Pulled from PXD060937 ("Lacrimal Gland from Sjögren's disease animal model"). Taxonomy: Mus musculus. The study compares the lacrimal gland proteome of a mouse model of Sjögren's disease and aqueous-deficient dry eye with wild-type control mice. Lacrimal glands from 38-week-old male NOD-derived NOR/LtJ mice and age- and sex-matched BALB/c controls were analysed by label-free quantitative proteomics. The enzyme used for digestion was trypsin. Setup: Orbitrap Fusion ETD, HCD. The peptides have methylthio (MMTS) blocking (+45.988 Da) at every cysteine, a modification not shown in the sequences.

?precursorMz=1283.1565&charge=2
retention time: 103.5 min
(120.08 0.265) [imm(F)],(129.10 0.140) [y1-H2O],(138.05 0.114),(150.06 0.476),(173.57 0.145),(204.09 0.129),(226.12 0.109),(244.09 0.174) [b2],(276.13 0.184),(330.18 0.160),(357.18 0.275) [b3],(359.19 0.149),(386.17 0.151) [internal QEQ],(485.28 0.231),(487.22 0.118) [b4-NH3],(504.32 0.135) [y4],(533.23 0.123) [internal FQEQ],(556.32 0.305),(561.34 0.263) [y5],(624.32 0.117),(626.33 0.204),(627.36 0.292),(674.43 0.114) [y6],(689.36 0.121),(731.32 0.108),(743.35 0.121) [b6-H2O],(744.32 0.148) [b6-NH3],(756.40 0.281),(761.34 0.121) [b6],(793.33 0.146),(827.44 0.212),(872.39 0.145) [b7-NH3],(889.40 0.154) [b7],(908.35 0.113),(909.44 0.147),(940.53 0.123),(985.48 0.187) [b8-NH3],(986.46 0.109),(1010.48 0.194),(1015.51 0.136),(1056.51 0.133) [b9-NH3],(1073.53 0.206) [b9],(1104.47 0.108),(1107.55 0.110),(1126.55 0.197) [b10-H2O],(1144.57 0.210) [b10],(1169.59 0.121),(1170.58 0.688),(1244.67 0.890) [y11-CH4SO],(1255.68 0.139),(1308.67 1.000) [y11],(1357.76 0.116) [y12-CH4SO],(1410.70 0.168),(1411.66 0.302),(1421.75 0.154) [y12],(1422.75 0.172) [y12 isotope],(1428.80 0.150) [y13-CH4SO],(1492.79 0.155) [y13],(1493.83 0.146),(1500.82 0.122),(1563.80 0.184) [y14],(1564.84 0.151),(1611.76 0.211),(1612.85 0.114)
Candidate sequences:
- QDIFQEQLAAIPEFM[Oxidation]NLGPLFK [firm, 99%]
Modifications: oxidation on M15
Theoretical neutral mass: 2564.2985 Da
Mass error: -0.0 ppm
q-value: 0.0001
Residues whose order the peaks leave open: Q1-D2, F4-E6, P12-N16, P19-K22